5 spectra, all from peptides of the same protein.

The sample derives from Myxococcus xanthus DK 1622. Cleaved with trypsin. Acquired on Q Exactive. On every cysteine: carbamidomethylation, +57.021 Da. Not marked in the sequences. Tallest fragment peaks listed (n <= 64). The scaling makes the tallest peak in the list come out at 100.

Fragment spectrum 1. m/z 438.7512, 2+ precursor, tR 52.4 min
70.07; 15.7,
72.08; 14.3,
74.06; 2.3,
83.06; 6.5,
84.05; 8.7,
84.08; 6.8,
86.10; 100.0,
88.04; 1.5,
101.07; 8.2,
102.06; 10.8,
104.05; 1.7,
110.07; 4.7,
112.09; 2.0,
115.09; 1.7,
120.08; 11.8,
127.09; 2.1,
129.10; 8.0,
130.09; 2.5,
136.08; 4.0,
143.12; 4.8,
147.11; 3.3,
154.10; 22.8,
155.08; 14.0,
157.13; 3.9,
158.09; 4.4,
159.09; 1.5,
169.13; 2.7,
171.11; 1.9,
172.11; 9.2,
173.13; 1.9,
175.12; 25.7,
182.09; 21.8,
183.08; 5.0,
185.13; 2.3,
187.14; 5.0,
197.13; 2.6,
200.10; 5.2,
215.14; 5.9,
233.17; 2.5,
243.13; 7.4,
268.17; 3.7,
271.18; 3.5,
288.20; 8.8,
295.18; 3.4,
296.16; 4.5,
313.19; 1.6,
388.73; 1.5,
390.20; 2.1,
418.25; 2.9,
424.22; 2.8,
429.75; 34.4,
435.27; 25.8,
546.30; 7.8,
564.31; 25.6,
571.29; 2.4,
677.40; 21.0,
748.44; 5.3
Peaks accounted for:
m/z 175.12: y1
m/z 288.20: y2
m/z 435.27: y3
m/z 564.31: y4
m/z 677.40: y5
m/z 748.44: y6
m/z 200.10: b2
m/z 313.19: b3
m/z 158.09: y1-NH3
m/z 271.18: y2-NH3
m/z 418.25: y3-NH3
m/z 546.30: y4-H2O
m/z 182.09: b2-H2O
m/z 183.08: b2-NH3
m/z 295.18: b3-H2O
m/z 296.16: b3-NH3
m/z 424.22: b4-H2O
m/z 571.29: b5-H2O
m/z 101.07: a1
m/z 172.11: a2
m/z 429.75: parent-H2O++
m/z 157.13: int. AL-CO
m/z 185.13: int. AL
m/z 215.14: int. LE-CO
m/z 243.13: int. LE
m/z 390.20: int. LEF
m/z 84.05: immonium E-H2O
m/z 86.10: immonium L/I
m/z 102.06: immonium E
m/z 112.09: immonium R-NH3
m/z 120.08: immonium F
Plausible peptides:
- QALEFLR 0.99

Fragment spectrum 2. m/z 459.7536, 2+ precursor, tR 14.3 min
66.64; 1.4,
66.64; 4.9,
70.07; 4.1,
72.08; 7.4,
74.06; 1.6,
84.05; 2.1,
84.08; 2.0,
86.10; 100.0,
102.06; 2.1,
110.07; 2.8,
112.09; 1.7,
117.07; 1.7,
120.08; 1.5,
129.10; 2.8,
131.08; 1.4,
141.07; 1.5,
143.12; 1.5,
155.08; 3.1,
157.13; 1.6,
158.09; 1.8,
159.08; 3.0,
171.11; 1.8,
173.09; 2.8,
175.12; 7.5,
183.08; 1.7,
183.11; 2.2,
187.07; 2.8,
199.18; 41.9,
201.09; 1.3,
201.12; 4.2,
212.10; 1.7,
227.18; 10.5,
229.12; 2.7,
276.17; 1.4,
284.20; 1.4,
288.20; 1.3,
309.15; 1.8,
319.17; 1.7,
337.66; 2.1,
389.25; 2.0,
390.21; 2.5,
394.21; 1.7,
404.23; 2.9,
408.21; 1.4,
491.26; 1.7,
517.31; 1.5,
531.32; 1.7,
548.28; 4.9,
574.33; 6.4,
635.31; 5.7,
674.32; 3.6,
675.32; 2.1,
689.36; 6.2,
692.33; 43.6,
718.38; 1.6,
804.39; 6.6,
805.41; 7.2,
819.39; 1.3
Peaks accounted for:
m/z 175.12: y1
m/z 319.17: y3
m/z 390.21: y4
m/z 491.26: y5
m/z 548.28: y6
m/z 635.31: y7
m/z 692.33: y8
m/z 805.41: y9
m/z 227.18: b2
m/z 284.20: b3
m/z 158.09: y1-NH3
m/z 309.15: y7-H2O++
m/z 674.32: y8-H2O
m/z 337.66: y8-H2O++
m/z 394.21: y9-H2O++
m/z 199.18: a2
m/z 131.08: int. GT-CO
m/z 141.07: int. GT-H2O
m/z 143.12: int. LG-CO
m/z 155.08: int. TA-H2O
m/z 159.08: int. GT
m/z 171.11: int. LG
m/z 173.09: int. TA
m/z 74.06: immonium T
m/z 86.10: immonium L/I
m/z 112.09: immonium R-NH3
Plausible peptides:
- LLGSGTASGR 0.99
Another precursor seems to contribute: LDDGQTIR, 2+, precursor 459.24. Ions: b2 229.12, y2 288.20, y3 389.25, y4 517.31, y5 574.33, y6 689.36, y7 804.39

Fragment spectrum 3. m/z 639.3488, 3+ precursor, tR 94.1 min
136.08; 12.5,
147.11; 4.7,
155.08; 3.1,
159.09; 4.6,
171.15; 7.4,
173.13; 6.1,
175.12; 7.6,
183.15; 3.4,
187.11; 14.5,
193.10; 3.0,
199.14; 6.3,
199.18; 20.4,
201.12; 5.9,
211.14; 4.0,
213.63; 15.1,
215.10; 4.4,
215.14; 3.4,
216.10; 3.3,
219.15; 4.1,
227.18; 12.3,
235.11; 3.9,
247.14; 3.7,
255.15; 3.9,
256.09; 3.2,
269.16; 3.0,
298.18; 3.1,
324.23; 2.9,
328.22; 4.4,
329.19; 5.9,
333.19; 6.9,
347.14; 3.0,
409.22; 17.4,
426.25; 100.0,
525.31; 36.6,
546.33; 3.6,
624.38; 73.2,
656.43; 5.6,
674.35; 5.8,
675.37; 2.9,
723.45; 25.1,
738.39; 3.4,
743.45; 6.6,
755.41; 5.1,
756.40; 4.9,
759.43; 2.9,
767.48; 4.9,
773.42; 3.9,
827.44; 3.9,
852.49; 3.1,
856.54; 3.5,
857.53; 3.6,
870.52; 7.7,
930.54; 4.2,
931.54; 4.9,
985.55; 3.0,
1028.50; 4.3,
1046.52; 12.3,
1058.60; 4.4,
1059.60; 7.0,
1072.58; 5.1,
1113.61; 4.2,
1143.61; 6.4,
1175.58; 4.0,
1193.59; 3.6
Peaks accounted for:
m/z 175.12: y1
m/z 329.19: y3
m/z 426.25: y4
m/z 213.63: y4++
m/z 525.31: y5
m/z 624.38: y6
m/z 723.45: y7
m/z 870.52: y8
m/z 985.55: y9
m/z 1072.58: y10
m/z 1143.61: y11
m/z 227.18: b2
m/z 328.22: b3
m/z 674.35: b6
m/z 773.42: b7
m/z 1046.52: b10
m/z 1193.59: b11
m/z 255.15: y2-NH3
m/z 409.22: y4-NH3
m/z 755.41: b7-H2O
m/z 756.40: b7-NH3
m/z 1028.50: b10-H2O
m/z 1175.58: b11-H2O
m/z 199.18: a2
m/z 155.08: int. PG
m/z 171.15: int. VV-CO
m/z 173.13: int. TV-CO
m/z 199.14: int. VV
m/z 201.12: int. TV
m/z 215.14: int. LT
m/z 216.10: int. NT
m/z 219.15: int. FV-CO
m/z 247.14: int. FV
m/z 347.14: int. TMN
Plausible peptides:
- LLTMNTVASDFVVVPGPR 0.99

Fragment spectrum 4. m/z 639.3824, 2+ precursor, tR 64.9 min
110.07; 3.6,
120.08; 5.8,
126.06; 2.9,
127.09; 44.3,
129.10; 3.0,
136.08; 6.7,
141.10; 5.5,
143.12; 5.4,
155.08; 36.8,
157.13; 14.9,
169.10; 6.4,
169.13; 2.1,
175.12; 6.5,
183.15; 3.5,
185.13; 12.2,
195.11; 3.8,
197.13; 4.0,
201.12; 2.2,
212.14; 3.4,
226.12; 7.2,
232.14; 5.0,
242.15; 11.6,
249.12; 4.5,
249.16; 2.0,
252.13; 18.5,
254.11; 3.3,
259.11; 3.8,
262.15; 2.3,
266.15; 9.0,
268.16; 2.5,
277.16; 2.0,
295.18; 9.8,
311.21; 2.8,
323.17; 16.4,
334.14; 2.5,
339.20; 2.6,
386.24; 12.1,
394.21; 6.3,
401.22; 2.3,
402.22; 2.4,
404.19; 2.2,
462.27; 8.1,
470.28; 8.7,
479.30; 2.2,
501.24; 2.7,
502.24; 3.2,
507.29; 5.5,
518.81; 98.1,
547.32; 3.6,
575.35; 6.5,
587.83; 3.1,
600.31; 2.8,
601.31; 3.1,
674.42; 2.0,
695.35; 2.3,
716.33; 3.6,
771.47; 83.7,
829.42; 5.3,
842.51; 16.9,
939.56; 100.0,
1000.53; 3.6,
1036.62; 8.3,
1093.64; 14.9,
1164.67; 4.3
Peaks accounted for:
m/z 175.12: y1
m/z 262.15: y2
m/z 462.27: y4
m/z 575.35: y5
m/z 674.42: y6
m/z 771.47: y7
m/z 386.24: y7++
m/z 842.51: y8
m/z 939.56: y9
m/z 470.28: y9++
m/z 1036.62: y10
m/z 518.81: y10++
m/z 1093.64: y11
m/z 547.32: y11++
m/z 1164.67: y12
m/z 185.13: b2
m/z 242.15: b3
m/z 339.20: b4
m/z 507.29: b6
m/z 157.13: a2
m/z 311.21: a4
m/z 479.30: a6
m/z 127.09: int. GP-CO
m/z 141.10: int. PA-CO
m/z 155.08: int. GP
m/z 169.10: int. PA
m/z 169.13: int. PV-CO
m/z 195.11: int. PP
m/z 197.13: int. PV
m/z 201.12: int. LS
m/z 226.12: int. AGP
m/z 252.13: int. GPP
m/z 266.15: int. PPA
m/z 268.16: int. APV
m/z 323.17: int. AGPP
Plausible peptides:
- LAGPPAPVLSLSR 0.99

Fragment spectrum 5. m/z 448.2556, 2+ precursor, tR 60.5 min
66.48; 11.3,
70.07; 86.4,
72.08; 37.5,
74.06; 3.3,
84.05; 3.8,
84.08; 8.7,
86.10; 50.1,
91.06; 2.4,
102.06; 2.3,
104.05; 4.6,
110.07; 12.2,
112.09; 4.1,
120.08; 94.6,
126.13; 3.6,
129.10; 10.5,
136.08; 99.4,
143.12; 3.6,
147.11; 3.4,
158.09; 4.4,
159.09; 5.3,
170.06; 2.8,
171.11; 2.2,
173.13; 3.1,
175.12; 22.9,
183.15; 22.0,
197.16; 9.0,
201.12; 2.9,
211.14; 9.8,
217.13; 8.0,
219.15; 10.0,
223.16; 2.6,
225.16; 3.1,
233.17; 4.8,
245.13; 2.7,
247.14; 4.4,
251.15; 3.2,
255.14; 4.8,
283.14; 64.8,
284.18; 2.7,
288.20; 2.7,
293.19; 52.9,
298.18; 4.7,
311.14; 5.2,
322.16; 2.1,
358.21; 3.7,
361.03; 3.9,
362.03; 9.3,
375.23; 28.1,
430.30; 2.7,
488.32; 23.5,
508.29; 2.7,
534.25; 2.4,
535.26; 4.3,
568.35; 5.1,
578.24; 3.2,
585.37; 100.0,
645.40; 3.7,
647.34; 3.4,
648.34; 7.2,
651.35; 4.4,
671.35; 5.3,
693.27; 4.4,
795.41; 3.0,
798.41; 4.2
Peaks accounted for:
m/z 175.12: y1
m/z 288.20: y2
m/z 375.23: y3
m/z 488.32: y4
m/z 585.37: y5
m/z 293.19: y5++
m/z 311.14: b2
m/z 158.09: y1-NH3
m/z 358.21: y3-NH3
m/z 568.35: y5-NH3
m/z 284.18: y5-H2O++
m/z 283.14: a2
m/z 173.13: int. LS-CO
m/z 183.15: int. PL-CO
m/z 201.12: int. LS
m/z 211.14: int. PL
m/z 298.18: int. PLS
m/z 70.07: immonium P
m/z 86.10: immonium L/I
m/z 112.09: immonium R-NH3
m/z 120.08: immonium F
m/z 136.08: immonium Y
Plausible peptides:
- FYPLSLR 0.99

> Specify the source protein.
Group II decarboxylase family protein (MXAN_5012, Q1D2F6).

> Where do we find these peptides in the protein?
FYPLSLR (183-189), LAGPPAPVLSLSR (396-408), LLTMNTVASDFVVVPGPR (518-535), QALEFLR (551-557), LLGSGTASGR (658-667).

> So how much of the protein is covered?
covered=55; length=722 residues; coverage=8%